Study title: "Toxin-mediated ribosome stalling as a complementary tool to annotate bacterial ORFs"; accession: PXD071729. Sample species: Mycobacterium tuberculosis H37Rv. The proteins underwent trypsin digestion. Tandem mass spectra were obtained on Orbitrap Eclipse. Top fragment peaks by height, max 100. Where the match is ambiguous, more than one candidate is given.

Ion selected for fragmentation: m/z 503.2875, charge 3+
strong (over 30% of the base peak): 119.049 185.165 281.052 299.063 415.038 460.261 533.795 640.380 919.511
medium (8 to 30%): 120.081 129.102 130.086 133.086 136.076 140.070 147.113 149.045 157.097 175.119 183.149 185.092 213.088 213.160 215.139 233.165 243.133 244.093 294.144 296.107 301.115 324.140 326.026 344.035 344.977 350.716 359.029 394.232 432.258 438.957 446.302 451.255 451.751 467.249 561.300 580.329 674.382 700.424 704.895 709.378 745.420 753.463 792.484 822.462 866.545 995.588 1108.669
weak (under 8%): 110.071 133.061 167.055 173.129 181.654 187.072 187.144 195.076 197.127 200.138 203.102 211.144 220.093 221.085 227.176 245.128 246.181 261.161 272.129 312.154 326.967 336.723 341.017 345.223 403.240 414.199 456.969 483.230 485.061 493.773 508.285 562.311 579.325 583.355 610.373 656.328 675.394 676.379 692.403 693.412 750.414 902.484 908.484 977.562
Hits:
  VGDQLELLGHTVVK (almost certain)
Modified residues: none | Theoretical neutral mass: 1506.8406 Da | Share of listed intensity explained: 18% | Bonds covered: 13 of 13 | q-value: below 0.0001 | Protein match: Putative amidase AmiA2 (amiA2, P9WQ99) | Neutral mass: 1506.841 Da | Residues the ladder does not order: none
Labelled peaks:
y1 147.113
y2 246.181
y3++ 173.129
y4 446.302
y5 583.355
y6 640.380
y7 753.463
y8 866.545
y9 995.588
y10 1108.669
y12++ 676.379
y12+++ 451.255
y13++ 704.895
b2 157.097
b3 272.129
y1-NH3 130.086
y4-NH3++ 215.139
b9-NH3 908.484
a2 129.102
imm. H 110.071